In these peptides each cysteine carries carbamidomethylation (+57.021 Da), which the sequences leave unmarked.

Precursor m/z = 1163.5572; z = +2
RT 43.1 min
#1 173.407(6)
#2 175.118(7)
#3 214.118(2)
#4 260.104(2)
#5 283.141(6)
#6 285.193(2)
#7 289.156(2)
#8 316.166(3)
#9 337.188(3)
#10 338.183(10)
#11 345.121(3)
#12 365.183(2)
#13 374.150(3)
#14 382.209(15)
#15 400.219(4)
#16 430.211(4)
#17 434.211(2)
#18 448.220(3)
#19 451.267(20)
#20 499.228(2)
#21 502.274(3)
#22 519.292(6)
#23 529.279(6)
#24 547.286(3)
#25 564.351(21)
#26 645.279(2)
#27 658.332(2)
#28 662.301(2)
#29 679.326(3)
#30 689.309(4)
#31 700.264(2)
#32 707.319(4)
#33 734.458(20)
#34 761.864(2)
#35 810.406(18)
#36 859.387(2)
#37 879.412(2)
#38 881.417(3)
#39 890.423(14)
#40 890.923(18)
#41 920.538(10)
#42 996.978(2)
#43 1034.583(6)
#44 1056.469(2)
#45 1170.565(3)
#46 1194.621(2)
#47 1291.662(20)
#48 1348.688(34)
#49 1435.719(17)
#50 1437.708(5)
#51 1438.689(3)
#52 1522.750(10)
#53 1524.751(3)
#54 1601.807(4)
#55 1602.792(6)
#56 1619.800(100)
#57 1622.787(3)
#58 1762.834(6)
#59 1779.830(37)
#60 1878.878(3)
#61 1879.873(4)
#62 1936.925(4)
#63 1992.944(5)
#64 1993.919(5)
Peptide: FSVGGVCPSSGPCNWGIILYR, firm, 99%
Elemental formula: C104H156N28O29S2 | Error: -1.5 ppm | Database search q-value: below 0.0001 | From protein: Bacterial extracellular solute-binding protein (FEAC_02050, A0A0D8FX36) | Position in protein: 486-506 | Neutral mass: 2325.100 Da
Peak identities: 175.118 y1 | 214.118 int. VGG | 316.166 b3-H2O | 338.183 y2 | 345.121 int. CPS | 374.150 int. GGVC | 430.211 b5-H2O | 448.220 b5 | 451.267 y3 | 519.292 a6 | 529.279 b6-H2O | 547.286 b6 | 564.351 y4 | 679.326 a7 | 689.309 b7-H2O | 707.319 b7 | 734.458 y6 | 810.406 y14++ | 881.417 y15-H2O++ | 890.423 y15++ | 890.923 y15++ isotope | 920.538 y7 | 996.978 y18++ | 1034.583 y8 | 1194.621 y9 | 1291.662 y10 | 1348.688 y11 | 1435.719 y12 | 1522.750 y13 | 1601.807 y14-H2O | 1602.792 y14-NH3 | 1619.800 y14 | 1779.830 y15 | 1992.944 y18

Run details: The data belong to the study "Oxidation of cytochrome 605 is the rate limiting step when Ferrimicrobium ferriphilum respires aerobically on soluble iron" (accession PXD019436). Sampled organism(s): Ferrimicrobium acidiphilum DSM 19497. Experimental condition: strain: DSM 19497; material: cells. The protease used was trypsin. Instrument: Orbitrap Fusion (fragmentation by HCD).